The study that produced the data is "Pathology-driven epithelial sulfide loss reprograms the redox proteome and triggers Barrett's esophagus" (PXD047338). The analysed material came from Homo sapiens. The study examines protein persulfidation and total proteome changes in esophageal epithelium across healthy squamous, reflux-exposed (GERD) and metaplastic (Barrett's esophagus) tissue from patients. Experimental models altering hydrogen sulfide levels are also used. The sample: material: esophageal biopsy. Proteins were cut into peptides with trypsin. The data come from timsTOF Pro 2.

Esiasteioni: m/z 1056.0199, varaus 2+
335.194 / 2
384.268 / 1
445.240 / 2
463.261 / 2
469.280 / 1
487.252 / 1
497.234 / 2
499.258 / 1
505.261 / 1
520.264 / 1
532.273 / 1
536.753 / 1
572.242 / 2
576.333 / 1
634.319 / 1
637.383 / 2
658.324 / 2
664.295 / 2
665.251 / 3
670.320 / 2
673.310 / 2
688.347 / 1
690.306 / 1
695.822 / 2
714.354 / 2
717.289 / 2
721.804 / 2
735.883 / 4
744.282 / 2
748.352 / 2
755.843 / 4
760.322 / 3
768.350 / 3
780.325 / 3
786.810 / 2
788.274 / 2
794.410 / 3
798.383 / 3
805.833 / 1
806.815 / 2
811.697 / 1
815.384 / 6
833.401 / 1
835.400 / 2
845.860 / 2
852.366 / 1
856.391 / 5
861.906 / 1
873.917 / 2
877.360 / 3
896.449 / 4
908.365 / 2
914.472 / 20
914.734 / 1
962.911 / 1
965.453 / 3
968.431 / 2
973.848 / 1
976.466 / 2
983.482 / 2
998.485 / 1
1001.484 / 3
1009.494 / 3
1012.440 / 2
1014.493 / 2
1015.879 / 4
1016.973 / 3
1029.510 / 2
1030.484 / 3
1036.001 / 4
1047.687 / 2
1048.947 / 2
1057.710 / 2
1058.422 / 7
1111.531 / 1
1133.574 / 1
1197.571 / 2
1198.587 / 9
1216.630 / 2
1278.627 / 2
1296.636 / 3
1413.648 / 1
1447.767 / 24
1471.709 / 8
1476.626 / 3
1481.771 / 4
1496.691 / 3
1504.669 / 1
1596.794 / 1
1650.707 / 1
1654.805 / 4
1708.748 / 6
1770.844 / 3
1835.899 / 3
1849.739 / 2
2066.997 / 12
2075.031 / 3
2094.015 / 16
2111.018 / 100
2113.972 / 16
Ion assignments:
y3+: 335.194
y4-H2O+: 445.240
b5-H2O+: 497.234
y9++: 505.261
y5+: 576.333
b14++: 768.350
y7+: 794.410
b7+: 815.384
b8-H2O+: 896.449
b8+: 914.472
b9-H2O+: 983.482
b9+: 1001.484
y9+: 1009.494
y11-CH4SO+: 1133.574
y11+: 1197.571
b11-H2O+: 1198.587
y12-H2O+: 1278.627
y12+: 1296.636
y14+: 1596.794
p+: 2111.018
Call: SAELNK(carb)EVSTNTAM(ox)IQTSK - uncertain